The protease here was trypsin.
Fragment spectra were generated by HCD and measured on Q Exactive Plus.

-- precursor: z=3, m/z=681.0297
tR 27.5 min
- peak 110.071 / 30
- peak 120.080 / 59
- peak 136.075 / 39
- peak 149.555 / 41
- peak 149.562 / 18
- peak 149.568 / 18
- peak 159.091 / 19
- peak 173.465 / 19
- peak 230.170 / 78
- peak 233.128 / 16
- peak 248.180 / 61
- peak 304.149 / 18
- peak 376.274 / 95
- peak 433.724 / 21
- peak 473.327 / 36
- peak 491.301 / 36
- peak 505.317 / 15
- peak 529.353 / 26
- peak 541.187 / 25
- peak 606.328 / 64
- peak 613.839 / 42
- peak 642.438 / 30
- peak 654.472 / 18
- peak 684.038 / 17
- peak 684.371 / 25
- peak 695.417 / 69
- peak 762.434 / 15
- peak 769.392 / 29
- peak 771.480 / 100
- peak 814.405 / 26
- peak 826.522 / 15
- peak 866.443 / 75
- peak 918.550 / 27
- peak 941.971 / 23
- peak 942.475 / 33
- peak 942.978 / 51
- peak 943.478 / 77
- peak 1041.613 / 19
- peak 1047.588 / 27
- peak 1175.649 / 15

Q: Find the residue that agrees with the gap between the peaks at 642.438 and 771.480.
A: Gap: 129.042 | Match: glutamate (E) | Residue mass: 129.043

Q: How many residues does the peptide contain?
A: Peptide length = 13 residues.

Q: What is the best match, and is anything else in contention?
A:
1. [TMT6plex]-VVTIEFEQPYN[Deamidated]DK[TMT6plex], firm, 99%

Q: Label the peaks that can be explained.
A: 771.480 (b5), 376.274 (y1), 230.170 (intact tag), 866.443 (y5), 606.328 (y3), 120.080 (imm(F)), 136.075 (imm(Y)), 491.301 (y2), 642.438 (b4), 769.392 (y4), 918.550 (b6), 1047.588 (b7), 529.353 (b3), 433.724 (y5++), 1175.649 (b8)

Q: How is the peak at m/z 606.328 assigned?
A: m/z 606.328 corresponds to y3, i.e. the last 3 residues (NDK), charge 1+.